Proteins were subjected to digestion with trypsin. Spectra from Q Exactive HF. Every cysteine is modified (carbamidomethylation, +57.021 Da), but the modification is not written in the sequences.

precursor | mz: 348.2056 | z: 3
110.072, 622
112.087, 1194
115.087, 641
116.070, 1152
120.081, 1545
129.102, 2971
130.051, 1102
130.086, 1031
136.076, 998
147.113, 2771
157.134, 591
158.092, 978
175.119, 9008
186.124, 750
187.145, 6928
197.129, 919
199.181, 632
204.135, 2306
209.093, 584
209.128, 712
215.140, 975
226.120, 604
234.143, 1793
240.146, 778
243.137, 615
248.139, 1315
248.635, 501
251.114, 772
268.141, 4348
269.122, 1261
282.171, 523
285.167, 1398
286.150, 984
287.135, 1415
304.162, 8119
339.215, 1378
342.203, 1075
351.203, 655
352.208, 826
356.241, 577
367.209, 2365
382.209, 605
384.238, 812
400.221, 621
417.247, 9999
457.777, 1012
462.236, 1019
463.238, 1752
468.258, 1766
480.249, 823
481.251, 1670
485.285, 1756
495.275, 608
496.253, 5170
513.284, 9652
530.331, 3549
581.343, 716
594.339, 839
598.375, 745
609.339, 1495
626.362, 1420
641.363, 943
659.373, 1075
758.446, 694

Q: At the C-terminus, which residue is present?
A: Arginine (R).

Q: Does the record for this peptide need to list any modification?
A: No reportable modification.

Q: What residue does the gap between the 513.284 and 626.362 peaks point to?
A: A residue mass of 113.084, that of leucine or isoleucine (L/I), matches the observed gap of 113.078.

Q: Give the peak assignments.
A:
- 112.087: imm. R-NH3
- 158.092: y1-NH3
- 175.119: y1
- 209.128: y3++
- 215.140: int(EL-CO)
- 243.137: int(EL)
- 248.139: b4-H2O++
- 268.141: b2-NH3
- 285.167: b2
- 286.150: y2-H2O
- 287.135: y2-NH3
- 304.162: y2
- 342.203: precursor-H2O+++
- 356.241: a3
- 367.209: b3-NH3
- 384.238: b3
- 400.221: y3-NH3
- 417.247: y3
- 457.777: y7++
- 485.285: a4
- 495.275: b4-H2O
- 496.253: b4-NH3
- 513.284: b4
- 530.331: y4
- 609.339: b5-NH3
- 626.362: b5
- 641.363: y5-H2O
- 659.373: y5
- 758.446: y6

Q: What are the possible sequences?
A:
1. QRVELLER - 99%

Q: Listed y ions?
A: y1, y2, y3, y4, y5, y6 and y7.